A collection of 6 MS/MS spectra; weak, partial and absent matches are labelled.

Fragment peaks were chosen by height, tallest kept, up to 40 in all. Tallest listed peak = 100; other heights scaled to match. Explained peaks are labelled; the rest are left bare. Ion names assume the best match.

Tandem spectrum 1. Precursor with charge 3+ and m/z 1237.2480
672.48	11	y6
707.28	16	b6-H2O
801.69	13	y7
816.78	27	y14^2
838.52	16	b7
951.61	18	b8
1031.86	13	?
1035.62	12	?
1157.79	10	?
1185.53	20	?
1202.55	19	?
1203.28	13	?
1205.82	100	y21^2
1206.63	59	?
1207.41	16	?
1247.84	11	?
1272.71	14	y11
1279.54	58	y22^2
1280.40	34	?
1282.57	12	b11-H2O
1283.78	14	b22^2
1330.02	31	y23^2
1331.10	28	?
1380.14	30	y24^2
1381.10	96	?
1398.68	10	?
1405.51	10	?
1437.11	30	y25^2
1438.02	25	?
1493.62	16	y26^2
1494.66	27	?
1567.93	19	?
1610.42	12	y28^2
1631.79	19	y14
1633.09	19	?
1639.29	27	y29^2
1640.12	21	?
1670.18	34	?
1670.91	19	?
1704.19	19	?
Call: [Carbamidomethyl]-C[Carbamidomethyl]SEGSFLLTTFPRPVTVEPM[Oxidation]DQLDDEEGLPEK, probability 30%; else C[Carbamidomethyl]SE[Carbamidomethyl]GSFLLTTFPRPVTVEPM[Oxidation]DQLDDEEGLPEK, probability 5%
Positional isomers that this scan does not fully resolve.

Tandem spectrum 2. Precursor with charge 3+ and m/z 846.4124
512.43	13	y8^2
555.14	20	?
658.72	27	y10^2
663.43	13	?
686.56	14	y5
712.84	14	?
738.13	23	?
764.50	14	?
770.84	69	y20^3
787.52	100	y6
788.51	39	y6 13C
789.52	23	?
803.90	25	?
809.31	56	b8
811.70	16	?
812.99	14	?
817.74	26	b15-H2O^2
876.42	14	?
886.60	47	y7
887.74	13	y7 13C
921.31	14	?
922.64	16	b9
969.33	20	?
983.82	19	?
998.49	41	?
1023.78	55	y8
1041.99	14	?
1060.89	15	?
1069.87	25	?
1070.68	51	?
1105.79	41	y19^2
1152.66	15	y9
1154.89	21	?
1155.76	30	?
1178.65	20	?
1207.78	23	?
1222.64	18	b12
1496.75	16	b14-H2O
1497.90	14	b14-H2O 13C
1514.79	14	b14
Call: EVVAGSHELGQDYEHVTMLQER[Label:13C(6)15N(4)], probability 99%
Precursor mass error: +10.3 ppm
Bond coverage: 10 of 21
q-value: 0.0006

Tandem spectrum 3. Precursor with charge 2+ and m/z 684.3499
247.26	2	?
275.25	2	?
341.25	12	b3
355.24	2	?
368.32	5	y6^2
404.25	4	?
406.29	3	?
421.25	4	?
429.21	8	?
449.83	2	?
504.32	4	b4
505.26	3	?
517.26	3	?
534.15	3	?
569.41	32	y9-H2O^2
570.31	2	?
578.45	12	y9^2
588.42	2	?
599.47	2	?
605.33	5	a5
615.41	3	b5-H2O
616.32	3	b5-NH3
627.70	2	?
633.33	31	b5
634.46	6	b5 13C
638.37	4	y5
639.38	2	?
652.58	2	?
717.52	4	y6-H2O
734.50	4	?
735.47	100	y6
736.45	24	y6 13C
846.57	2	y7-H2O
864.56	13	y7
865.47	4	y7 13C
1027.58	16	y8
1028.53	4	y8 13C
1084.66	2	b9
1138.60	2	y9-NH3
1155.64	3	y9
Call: LVQYEPPQEEK[Label:13C(6)15N(2)], probability 99%
Precursor mass error: -0.5 ppm
Bond coverage: 6 of 10
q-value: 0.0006

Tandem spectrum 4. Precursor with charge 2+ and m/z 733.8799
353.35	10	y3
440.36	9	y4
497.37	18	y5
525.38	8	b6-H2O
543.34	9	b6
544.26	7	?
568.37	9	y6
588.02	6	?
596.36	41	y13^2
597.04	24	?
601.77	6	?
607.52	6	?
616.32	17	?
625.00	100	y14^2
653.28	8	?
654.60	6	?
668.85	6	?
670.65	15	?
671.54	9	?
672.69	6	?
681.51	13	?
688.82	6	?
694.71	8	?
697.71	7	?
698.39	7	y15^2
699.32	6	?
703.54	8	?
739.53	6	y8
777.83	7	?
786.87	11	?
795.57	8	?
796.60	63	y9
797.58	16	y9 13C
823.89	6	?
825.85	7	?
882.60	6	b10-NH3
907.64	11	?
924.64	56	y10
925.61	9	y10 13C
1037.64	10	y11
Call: AFGPGLQGGNAGSPAR[Label:13C(6)15N(4)], probability 99%
Precursor mass error: +10.3 ppm
Bond coverage: 11 of 15
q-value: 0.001

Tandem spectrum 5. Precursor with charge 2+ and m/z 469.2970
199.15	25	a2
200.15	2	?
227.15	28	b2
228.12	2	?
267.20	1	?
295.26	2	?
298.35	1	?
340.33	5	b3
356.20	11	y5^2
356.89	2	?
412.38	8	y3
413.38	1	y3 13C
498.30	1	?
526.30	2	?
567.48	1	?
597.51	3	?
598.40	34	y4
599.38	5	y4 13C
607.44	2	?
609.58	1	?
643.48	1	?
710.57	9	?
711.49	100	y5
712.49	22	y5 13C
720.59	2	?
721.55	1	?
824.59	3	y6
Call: IIIWNLR[Label:13C(6)15N(4)], probability 99%
Precursor mass error: +1.1 ppm
Bond coverage: 4 of 6
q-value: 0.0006

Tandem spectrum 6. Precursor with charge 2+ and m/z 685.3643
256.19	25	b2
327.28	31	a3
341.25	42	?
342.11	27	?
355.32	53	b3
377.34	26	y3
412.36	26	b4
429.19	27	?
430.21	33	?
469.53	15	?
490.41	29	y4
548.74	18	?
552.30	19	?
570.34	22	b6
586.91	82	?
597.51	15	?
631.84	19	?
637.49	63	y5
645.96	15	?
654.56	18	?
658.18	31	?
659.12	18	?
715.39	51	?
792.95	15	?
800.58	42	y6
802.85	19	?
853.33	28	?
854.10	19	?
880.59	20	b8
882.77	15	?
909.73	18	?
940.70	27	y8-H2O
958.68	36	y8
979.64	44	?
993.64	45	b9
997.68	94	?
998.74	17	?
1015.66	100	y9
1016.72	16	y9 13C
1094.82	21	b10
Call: [Formyl]-LNVGGTYFLTTR, probability 90%
Precursor mass error: +7.5 ppm
Bond coverage: 8 of 11
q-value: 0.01

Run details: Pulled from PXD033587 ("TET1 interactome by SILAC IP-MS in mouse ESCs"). Biological source: Mus musculus. The study asks whether TET1 has catalytic activity-independent functions at bivalent genes in mouse embryonic stem cells by mapping its protein interactome. FLAG-tagged TET1 immunoprecipitates were compared with empty-vector immunoprecipitates by SILAC, in two label-swapped biological replicates. FLAG immunoprecipitation, SDS elution, SDS-PAGE with 5-7 gel slices per lane, trypsin digestion; nano reverse-phase C18 LC, LTQ-Orbitrap Velos with CID; SILAC light versus heavy (Lys6 or Lys8/Arg10) label swap. Sample details: material: embryonic stem cells; silac mix: empty vector IP (light) vs Tet1 FLAG IP (heavy). The protease used was trypsin. Spectra from LTQ Orbitrap Velos, fragmentation method CID. Fragment m/z values are accurate only to about 0.5.